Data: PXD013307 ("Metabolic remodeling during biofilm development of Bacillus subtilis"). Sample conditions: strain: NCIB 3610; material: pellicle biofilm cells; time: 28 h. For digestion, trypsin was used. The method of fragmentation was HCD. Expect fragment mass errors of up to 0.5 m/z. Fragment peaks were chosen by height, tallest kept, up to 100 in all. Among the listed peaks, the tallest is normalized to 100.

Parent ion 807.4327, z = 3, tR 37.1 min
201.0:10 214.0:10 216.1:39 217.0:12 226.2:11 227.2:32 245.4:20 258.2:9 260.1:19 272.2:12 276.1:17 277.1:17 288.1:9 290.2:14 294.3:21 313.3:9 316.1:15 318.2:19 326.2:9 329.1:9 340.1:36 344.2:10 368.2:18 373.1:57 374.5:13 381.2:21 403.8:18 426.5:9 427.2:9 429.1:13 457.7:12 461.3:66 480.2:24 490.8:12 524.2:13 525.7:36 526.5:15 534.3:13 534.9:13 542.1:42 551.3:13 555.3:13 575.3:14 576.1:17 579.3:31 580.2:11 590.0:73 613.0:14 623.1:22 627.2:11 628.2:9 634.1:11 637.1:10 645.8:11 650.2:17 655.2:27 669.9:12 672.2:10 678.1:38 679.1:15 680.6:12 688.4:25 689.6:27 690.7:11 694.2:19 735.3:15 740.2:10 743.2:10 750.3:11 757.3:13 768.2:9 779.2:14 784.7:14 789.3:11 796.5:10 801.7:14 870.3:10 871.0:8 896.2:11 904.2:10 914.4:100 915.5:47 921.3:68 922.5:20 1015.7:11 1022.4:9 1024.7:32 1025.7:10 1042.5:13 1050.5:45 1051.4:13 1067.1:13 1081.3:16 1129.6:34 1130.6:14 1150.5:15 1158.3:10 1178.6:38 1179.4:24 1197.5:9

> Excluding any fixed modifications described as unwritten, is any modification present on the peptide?
Negative.

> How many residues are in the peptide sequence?
22 residues long.

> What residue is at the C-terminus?
Lysine, written K.

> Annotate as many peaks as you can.
y8 914.4 | b11(2+) 590.0 | b9 or y17(2+) 921.3 | b9(2+) 461.3 | y3 373.1 | y8+i 915.5 | b10 1050.5 | b11 1178.6 | b6 678.1 | b6(2+) 340.1 | b10(2+) 525.7 | y10 1129.6 | b19(2+) 1024.7 | b5 579.3 | y6 688.4 | b11+i 1179.4 | b4 480.2 | y2 260.1 | b8(2+) 403.8 | b7(2+) 368.2 | b2-18 276.1 | b20(2+) 1081.3 | b6+i 679.1 | b7 735.3 | y10+i 1130.6 | y5 575.3 | b5(2+) 290.2 | y9 1042.5 | b10+i 1051.4 | y12(3+) or y8(2+) 457.7 | y13(2+) 750.3 | b5+i 580.2 | b8-17 789.3

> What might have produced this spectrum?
{"HRGEVVGADEQISKPEISDLIK": "99%"}

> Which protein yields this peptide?
Chemotaxis protein CheV (cheV, P37599), residues 274 to 295.

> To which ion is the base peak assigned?
The peak at m/z 914.4 belongs to y8, i.e. the last 8 residues (PEISDLIK), charge 1+.